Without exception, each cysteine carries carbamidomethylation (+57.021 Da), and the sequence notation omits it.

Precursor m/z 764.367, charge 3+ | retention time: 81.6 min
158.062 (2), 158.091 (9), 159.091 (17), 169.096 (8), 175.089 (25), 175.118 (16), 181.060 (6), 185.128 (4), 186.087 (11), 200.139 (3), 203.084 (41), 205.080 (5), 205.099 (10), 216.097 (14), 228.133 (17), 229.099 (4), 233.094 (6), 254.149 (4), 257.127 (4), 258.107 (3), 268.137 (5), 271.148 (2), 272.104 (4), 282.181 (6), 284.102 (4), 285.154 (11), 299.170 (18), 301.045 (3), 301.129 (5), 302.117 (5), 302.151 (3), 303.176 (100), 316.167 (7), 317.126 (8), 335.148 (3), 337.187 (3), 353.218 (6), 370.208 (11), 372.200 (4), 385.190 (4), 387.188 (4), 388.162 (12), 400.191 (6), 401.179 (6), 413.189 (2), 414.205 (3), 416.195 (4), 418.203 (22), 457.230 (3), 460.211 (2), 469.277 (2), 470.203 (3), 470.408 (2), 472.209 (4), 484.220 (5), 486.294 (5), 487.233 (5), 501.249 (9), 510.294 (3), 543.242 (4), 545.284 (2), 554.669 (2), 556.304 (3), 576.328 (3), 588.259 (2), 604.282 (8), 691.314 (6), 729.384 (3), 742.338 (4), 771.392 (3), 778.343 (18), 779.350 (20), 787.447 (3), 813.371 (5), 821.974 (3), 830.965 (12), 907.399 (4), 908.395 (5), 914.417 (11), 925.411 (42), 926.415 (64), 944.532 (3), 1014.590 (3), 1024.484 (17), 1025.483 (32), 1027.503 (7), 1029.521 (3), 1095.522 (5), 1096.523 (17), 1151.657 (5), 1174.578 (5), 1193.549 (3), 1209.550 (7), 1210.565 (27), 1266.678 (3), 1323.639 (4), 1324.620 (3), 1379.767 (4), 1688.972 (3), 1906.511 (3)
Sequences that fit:
1. TMSAIDIQEQFLTAAQAHCR, probability 90%
Monoisotopic mass: 2290.0834 Da | Bonds covered: 11 of 19 | From protein: Pup--protein ligase (NITMOv2_0805, A0A0K2G8H4) | Protein's organism: Nitrospira moscoviensis
Peak assignments:
y1: 175.12
y8: 914.42
a2: 205.10
y1-NH3: 158.09
y9: 1027.50
b2: 233.09
y10: 1174.58
y7: 813.37
b3-H2O: 302.12
y19++: 1095.52
y6: 742.34
y3: 472.21
y4: 543.24
y2: 335.15

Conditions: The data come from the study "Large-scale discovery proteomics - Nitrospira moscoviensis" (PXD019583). In terms of species, the sample is from Nitrospira moscoviensis. Digest: trypsin. The mass spectrometer was Q Exactive.